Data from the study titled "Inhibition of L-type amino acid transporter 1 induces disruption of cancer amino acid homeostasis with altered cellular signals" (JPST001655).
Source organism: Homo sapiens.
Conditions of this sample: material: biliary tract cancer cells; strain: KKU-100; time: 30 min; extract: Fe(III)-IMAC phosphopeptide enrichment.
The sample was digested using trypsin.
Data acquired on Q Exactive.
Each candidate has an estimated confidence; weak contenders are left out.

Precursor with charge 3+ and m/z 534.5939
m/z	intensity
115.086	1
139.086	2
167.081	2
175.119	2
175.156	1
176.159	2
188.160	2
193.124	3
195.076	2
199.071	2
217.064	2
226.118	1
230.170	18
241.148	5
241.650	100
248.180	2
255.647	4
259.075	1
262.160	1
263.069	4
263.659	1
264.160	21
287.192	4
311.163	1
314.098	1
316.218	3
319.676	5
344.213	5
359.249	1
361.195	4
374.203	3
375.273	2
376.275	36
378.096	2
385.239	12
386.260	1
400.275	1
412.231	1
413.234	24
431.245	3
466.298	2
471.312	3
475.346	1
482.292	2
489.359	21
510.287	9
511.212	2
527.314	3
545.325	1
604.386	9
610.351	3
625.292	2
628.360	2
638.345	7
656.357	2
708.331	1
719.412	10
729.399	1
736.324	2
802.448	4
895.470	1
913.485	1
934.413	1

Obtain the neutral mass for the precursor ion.
Applying (m/z − 1.00728) × 3 yields 1600.760 Da.

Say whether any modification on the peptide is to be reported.
Yes (a TMT 6/10/11-plex tag on the N-terminus, phosphorylation on S3, oxidation on M6 and a TMT 6/10/11-plex tag on K10).

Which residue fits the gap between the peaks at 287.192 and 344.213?
The difference is 57.021, which corresponds to glycine (G), residue mass 57.021.

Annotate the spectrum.
230.170: whole tag
287.192: b1
316.218: a2
344.213: b2
359.249: y1-NH3
376.275: y1
378.096: int(M[Oxidation]DD)
413.234: b3-H3PO4
489.359: y2
510.287: b4-H3PO4
511.212: b3
604.386: y3
638.345: b5-H3PO4
708.331: a5
719.412: y4
736.324: b5
802.448: y5-CH4SO

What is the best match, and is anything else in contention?
[TMT6plex]-GGS[Phospho]PQM[Oxidation]DDIK[TMT6plex] [0.99]

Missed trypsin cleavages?
Missed cleavages: none.